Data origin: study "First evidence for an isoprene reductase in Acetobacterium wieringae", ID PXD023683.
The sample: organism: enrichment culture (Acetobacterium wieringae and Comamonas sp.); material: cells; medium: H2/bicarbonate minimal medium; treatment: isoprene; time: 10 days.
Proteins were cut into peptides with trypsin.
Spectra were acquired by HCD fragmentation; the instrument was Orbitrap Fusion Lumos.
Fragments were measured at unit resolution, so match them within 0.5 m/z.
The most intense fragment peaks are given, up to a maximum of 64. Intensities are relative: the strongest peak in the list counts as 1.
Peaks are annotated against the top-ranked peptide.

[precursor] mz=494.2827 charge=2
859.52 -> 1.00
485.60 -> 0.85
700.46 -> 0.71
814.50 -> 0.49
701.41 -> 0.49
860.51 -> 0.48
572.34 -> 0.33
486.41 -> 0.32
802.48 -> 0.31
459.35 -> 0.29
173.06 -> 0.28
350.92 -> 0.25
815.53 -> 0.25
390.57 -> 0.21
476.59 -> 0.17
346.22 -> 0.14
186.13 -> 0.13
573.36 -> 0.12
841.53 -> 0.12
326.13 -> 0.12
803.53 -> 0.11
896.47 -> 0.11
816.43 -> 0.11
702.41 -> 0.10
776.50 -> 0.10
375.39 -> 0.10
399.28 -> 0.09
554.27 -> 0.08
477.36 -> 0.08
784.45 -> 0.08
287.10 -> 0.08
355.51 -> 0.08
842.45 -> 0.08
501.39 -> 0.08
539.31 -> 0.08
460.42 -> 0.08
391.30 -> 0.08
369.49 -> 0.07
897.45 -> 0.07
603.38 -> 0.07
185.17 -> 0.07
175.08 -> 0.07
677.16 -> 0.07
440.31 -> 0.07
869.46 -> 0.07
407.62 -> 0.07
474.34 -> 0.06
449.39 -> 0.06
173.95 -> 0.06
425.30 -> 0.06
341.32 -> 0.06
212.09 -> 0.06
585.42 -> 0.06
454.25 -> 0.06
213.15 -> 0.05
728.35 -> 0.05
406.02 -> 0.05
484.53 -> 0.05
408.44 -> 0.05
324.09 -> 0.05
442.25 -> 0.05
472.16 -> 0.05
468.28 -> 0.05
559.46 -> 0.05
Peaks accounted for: y8 859.52, precursor-18^2 485.60, y6 701.41, y8+i 860.51, y5 572.34, y7 802.48, y4 459.35, y3 346.22, b2 186.13, y5+i 573.36, y8-18 841.53, y7+i 803.53, y6+i 702.41, b4-17 399.28, y7-18 784.45, b3 or y5^2 287.10, y4+i 460.42, y1 175.08, y4-17 442.25
Sequences that fit:
1. KGTEIIGNR (confidence 0.99)
Error: -0.0 ppm | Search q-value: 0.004 | Precursor neutral mass: 986.551 Da | Order not shown by the fragments: G7-N8